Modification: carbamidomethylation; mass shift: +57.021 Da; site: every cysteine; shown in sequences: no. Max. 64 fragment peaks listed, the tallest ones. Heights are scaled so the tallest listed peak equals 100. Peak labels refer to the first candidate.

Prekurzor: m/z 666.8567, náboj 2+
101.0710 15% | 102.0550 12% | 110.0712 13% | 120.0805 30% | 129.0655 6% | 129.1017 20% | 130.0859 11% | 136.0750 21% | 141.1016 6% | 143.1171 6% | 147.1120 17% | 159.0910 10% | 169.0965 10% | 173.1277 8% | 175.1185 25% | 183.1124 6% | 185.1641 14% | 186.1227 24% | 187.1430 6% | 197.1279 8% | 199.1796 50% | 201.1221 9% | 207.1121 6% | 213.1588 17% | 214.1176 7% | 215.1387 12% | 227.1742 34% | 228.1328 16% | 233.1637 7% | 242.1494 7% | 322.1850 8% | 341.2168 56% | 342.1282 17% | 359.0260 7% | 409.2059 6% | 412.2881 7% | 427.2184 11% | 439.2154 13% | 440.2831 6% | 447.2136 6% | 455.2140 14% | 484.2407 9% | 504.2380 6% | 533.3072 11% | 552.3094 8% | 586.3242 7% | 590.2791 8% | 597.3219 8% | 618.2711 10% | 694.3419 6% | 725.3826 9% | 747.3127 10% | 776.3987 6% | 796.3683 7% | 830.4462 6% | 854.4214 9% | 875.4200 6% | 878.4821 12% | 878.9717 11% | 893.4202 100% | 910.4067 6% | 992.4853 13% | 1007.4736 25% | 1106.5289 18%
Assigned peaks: 147.11 = y1 | 439.22 = y3 | 796.37 = y6 | 893.42 = y7 | 447.21 = y7 2+ | 992.49 = y8 | 1106.53 = y9 | 227.17 = b2 | 341.22 = b3 | 440.28 = b4 | 129.10 = y1-H2O | 130.09 = y1-NH3 | 199.18 = a2 | 412.29 = a4 | 186.12 = int NV-CO | 197.13 = int VP | 214.12 = int NV | 228.13 = int LN | 342.13 = int PQ[Deamidated]D | 455.21 = int PQ[Deamidated]DL | 618.27 = int PQ[Deamidated]DLY | 747.31 = int PQ[Deamidated]DLYE | 102.06 = Imm-E | 136.08 = Imm-Y
Putative peptide: ILNVPQ[Deamidated]DLYEK [98%]
Formula: C61H97N13O20 | Matched intensity: 55% | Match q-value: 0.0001 | From protein: Acetyl-CoA carboxylase 1 (Acaca, Q5SWU9) | Taxon: Mus musculus | Order not fixed by the main ion series: Q6-L8, Y9-E10

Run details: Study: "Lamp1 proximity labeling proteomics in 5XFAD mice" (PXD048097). Sample from Mus musculus. The sample: treatment: proximity labeling with Lamp1 bait. enzyme=trypsin. The fragmentation method was HCD, and the measurements were made on Q Exactive.